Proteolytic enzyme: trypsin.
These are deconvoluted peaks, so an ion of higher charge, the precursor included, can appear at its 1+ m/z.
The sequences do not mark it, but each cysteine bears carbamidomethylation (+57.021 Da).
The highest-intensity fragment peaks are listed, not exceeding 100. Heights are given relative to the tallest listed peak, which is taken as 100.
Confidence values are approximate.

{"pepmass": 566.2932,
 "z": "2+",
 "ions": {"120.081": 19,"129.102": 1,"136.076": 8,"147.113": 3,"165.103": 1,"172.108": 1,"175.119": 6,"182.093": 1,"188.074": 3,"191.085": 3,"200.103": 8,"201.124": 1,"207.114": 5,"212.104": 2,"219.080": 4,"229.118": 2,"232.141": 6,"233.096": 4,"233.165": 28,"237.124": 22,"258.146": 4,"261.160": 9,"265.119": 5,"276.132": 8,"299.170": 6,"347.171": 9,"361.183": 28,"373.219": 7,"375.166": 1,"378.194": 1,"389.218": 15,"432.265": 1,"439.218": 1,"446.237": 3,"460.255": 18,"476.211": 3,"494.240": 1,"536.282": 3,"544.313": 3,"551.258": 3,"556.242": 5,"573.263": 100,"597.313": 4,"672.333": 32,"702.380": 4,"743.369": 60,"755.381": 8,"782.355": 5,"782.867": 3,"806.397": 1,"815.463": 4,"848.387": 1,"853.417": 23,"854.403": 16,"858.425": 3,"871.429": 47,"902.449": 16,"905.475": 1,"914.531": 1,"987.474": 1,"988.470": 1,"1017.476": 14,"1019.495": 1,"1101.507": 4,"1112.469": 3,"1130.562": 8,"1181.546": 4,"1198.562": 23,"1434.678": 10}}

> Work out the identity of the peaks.
573.26 y5, 743.37 y7, 871.43 y8, 672.33 y6, 233.17 a2, 361.18 y3, 853.42 y8-H2O, 120.08 F immonium, 460.26 b4, 854.40 y8-NH3, 389.22 b3, 261.16 b2, 347.17 internal FQA, 276.13 internal FQ, 200.10 internal QA, 299.17 internal QAV, 175.12 y1, 556.24 y5-NH3, 476.21 y4, 446.24 internal FQAV, 172.11 internal QA-CO, 432.27 a4

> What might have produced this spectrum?
LFQAVPDGER
How sure: 99%

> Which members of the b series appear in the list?
b2, b3 and b4.

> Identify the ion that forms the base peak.
At m/z 573.263: y5, corresponding to the last 5 residues (PDGER), charge 1+.